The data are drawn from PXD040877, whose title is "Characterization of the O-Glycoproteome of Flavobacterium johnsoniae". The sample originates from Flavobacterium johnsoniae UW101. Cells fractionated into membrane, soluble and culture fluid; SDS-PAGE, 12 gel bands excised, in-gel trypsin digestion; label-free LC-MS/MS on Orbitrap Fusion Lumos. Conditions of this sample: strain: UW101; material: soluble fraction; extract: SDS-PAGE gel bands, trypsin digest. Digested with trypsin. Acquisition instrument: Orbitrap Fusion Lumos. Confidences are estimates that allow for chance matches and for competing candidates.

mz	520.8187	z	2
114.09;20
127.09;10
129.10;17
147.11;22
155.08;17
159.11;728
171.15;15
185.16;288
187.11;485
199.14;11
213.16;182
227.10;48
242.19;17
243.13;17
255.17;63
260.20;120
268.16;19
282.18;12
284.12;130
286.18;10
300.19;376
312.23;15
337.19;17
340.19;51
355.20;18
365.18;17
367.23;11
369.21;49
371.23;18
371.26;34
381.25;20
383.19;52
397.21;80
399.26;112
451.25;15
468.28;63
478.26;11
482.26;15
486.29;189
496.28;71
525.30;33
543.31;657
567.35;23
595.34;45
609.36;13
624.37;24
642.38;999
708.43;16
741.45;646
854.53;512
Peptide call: SVIVVGPELK
Estimated probability: 99%
PTMs: none | Formula: C48H85N11O14 | Share of listed intensity explained: 93% | Bond coverage: 7 of 9 | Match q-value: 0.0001 | Source protein: DNA-directed RNA polymerase subunit beta' (rpoC, A5FIJ4) | Position in protein: 374-383 | Protein's organism: Flavobacterium johnsoniae | Precursor neutral mass: 1039.623 Da
Explained peaks: 127.09 internal GP-CO, 129.10 y1-H2O, 147.11 y1, 155.08 internal GP, 159.11 a2, 171.15 internal VV-CO, 185.16 internal VI-CO, 187.11 b2, 199.14 internal VV, 213.16 internal VI, 227.10 internal PE, 242.19 y2-H2O, 243.13 internal EL, 260.20 y2, 282.18 b3-H2O, 284.12 internal GPE, 300.19 b3, 312.23 internal VIV, 340.19 internal PEL, 371.23 y7++, 371.26 a4, 381.25 b4-H2O, 383.19 internal VGPE, 397.21 internal GPEL, 399.26 b4, 468.28 y4-H2O, 486.29 y4, 525.30 y5-H2O, 543.31 y5, 624.37 y6-H2O, 642.38 y6, 741.45 y7, 854.53 y8